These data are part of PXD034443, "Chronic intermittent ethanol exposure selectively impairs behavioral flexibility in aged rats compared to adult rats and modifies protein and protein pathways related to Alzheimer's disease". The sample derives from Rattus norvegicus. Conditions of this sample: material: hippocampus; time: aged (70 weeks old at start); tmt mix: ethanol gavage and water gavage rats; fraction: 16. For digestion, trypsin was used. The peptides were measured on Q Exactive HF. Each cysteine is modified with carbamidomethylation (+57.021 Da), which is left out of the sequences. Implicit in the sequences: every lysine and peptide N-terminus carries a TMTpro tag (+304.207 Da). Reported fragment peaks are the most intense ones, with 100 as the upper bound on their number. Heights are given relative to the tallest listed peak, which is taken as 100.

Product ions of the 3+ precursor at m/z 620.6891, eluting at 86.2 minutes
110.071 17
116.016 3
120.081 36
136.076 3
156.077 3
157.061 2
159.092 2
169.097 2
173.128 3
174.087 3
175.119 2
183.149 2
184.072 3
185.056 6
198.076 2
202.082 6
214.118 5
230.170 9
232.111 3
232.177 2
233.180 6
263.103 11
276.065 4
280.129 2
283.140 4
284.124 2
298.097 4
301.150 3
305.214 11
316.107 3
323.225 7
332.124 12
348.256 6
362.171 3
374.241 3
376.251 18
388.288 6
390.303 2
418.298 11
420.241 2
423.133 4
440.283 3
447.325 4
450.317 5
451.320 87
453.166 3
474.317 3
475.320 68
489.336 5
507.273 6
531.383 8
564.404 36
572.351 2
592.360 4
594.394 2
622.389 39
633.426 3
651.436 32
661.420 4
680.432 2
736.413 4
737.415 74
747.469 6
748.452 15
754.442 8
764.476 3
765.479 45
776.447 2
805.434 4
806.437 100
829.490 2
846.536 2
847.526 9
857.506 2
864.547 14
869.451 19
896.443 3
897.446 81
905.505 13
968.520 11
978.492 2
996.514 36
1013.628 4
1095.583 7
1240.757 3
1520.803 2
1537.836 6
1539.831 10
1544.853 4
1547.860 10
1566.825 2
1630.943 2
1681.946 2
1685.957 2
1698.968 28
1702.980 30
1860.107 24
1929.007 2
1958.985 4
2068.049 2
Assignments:
y1 +K	451.32
y2 +L	564.40
y3 +S	651.44
y4 +N	765.48
y5 +V	864.55
b1 +A	376.25
b2 +V	475.32
b3 +F	622.39
b4 +D	737.42
b5 +C	897.45
b6 +V	996.51
b7 +V	1095.58
y3-18	633.43
y4-18	747.47
y4-17	748.45
y4-18^2	374.24
y5-18	846.54
y5-17	847.53
a1	348.26
a2	447.33
a3	594.39
a5	869.45
a6	968.52
int. NS-28	174.09
int. NS-18	184.07
int. NS	202.08
int. VN	214.12
int. FD	263.10
int. DC	276.07
int. VNS-18	283.14
int. VNS	301.15
int. VFD	362.17
int. FDC	423.13
imm(F)	120.08
intact tag	305.21
Matches:
* AVFDCVVNSLK (high)
Mods: only the fixed ones; Formula: C71[13C]14H140N16[15N]4O23S; Monoisotopic mass: 1859.0472 Da; Mass error: -0.9 ppm; Matched intensity: 62%; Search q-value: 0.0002; Order not fixed by the main ion series: none